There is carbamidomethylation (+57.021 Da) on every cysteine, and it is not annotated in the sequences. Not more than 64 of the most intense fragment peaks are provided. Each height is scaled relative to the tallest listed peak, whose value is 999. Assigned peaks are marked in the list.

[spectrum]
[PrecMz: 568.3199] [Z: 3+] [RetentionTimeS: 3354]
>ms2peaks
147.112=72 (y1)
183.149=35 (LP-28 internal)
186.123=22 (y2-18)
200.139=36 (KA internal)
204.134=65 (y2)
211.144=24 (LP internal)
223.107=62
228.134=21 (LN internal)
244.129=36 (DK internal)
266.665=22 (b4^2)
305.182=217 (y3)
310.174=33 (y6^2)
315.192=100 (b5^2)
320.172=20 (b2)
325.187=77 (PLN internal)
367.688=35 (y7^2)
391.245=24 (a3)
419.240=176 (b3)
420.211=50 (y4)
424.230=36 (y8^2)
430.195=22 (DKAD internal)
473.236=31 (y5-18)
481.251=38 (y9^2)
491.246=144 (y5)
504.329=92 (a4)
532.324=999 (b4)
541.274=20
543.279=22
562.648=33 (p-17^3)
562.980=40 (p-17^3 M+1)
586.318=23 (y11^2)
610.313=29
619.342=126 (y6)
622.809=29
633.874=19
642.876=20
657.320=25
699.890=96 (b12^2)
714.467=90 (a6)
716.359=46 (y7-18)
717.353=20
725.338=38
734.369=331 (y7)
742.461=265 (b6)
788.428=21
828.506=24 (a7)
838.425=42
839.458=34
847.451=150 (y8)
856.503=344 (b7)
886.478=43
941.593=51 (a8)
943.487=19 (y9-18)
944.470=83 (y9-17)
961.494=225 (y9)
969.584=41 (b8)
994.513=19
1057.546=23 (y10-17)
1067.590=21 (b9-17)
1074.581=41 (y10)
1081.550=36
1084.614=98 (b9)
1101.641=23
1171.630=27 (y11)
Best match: RYVLPLNIDKADTGK [almost certain, 99%]
Monoisotopic mass: 1701.9414 Da | Precursor mass error: -2.1 ppm | Intensity explained: 90% | Stretches of unproven order: R1-Y2
Probably mixed in: AGQTTYSGVIDCFRK (3+, m/z 568.28): y4 610.313, y5 725.338, y6 838.425, y8 994.513, y9 1081.550

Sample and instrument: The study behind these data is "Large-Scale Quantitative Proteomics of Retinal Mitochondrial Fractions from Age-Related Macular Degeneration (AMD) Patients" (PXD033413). The sample comes from Homo sapiens. Sample conditions: material: retinal pigment epithelium, organelle-enriched fraction; clinical group: no AMD (Minnesota Grading System stage 1). Proteolytic enzyme: trypsin. The data come from Orbitrap Fusion Lumos.